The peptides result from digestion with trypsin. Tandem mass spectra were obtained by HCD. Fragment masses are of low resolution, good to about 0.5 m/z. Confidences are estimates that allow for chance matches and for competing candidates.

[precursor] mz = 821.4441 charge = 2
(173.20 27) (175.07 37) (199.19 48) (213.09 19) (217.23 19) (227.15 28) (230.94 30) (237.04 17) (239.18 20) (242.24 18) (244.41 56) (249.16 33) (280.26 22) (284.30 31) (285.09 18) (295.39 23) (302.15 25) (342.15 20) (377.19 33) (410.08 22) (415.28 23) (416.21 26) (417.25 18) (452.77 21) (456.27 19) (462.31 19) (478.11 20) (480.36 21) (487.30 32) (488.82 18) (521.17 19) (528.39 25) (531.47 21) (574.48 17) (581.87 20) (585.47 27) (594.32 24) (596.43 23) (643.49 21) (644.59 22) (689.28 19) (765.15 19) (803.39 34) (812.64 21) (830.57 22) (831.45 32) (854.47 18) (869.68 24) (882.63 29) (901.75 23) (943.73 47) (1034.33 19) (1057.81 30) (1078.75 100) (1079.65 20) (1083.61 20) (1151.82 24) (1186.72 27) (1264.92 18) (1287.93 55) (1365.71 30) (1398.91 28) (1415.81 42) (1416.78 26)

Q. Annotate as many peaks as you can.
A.
mz,ion
175.07,y1+
416.21,y4+
531.47,y5+
830.57,y8+
943.73,y9+
1057.81,y10+
1186.72,y11+
1287.93,y12+
1415.81,y14+
765.15,y15++
227.15,b2+
284.30,b3+
456.27,b5+
585.47,b6+
869.68,b9+
199.19,a2+
644.59,y6+ or y12++
1416.78,y14+ 13C

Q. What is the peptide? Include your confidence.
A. LIGATENLGELDGALR (0.99)